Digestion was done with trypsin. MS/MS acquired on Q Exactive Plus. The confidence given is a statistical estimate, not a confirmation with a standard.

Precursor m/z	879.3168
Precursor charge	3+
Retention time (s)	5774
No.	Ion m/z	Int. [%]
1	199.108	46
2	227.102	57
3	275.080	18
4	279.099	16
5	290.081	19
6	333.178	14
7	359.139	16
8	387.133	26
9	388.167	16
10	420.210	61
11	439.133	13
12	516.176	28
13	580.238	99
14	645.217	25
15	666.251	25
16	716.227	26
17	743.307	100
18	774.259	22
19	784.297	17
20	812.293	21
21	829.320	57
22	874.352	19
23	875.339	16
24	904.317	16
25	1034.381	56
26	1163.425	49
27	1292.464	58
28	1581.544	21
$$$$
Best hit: YDYC[Carbamidomethyl]NIPEC[Carbamidomethyl]EEEC[Carbamidomethyl]MYC[Carbamidomethyl]SGEK - firm
Modified residues: carbamidomethylation on C4, carbamidomethylation on C9, carbamidomethylation on C13 and carbamidomethylation on C16
Matched intensity: 92%
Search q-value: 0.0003
Neutral mass: 2634.929 Da
Fragment assignments:
199.108  int. PE-CO
227.102  int. PE
275.080  int. C[Carbamidomethyl]N
279.099  b2
290.081  int. EC[Carbamidomethyl]
333.178  y3
387.133  int. PEC[Carbamidomethyl]
388.167  int. C[Carbamidomethyl]NI
420.210  y4
439.133  int. DYC[Carbamidomethyl]
516.176  int. PEC[Carbamidomethyl]E
580.238  y5
645.217  int. PEC[Carbamidomethyl]EE
716.227  b5
743.307  y6
774.259  int. PEC[Carbamidomethyl]EEE
812.293  b6-NH3
829.320  b6
874.352  y7
904.317  y14²⁺
1034.381  y8
1163.425  y9
1292.464  y10
1581.544  y12